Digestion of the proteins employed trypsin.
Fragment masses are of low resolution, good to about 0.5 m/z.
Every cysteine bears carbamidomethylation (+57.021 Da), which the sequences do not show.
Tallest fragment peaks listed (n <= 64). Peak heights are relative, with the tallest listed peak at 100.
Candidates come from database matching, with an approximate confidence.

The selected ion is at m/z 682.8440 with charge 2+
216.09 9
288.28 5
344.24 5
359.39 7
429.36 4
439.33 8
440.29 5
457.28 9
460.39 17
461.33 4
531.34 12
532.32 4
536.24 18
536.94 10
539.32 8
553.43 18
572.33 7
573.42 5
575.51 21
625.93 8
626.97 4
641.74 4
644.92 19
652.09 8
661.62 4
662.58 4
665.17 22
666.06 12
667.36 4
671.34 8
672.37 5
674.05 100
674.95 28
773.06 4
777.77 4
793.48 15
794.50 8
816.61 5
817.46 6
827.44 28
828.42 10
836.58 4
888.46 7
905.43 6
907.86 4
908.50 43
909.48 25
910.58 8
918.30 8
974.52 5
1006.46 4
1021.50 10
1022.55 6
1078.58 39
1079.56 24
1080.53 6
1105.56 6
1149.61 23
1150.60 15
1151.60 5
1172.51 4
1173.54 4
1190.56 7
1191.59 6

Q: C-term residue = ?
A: R (arginine).

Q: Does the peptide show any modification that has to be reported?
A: Negative.

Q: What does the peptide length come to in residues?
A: 13 residues.

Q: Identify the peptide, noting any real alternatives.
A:
* NTAGLDDFATAIR: high, 99%

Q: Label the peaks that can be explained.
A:
- 216.09: b2
- 288.28: y2
- 344.24: b4
- 359.39: y3
- 429.36: a5
- 439.33: b5-H2O
- 457.28: b5
- 460.39: y4
- 461.33: y4 isotope
- 531.34: y5
- 532.32: y5 isotope
- 572.33: b6
- 575.51: y11++
- 625.93: y12++
- 674.05: parent-H2O++
- 793.48: y7
- 794.50: y7 isotope
- 817.46: b8-NH3
- 888.46: b9-NH3
- 905.43: b9
- 908.50: y8
- 909.48: y8 isotope
- 1006.46: b10
- 1021.50: y9
- 1022.55: y9 isotope
- 1078.58: y10
- 1079.56: y10 isotope
- 1149.61: y11
- 1150.60: y11 isotope
- 1172.51: b12-H2O
- 1173.54: b12-NH3
- 1190.56: b12
- 1191.59: b12 isotope

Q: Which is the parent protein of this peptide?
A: Mitochondrial import receptor subunit TOM70 (CGI_10009693, K1R9P5), residues 352 to 364 (shared; other genes: 2).

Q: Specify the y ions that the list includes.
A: y2, y3, y4, y5, y7, y8, y9, y10, y11 and y12.

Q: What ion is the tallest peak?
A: The signal at m/z 674.05 corresponds to parent-H2O++, namely the whole peptide after loss of water.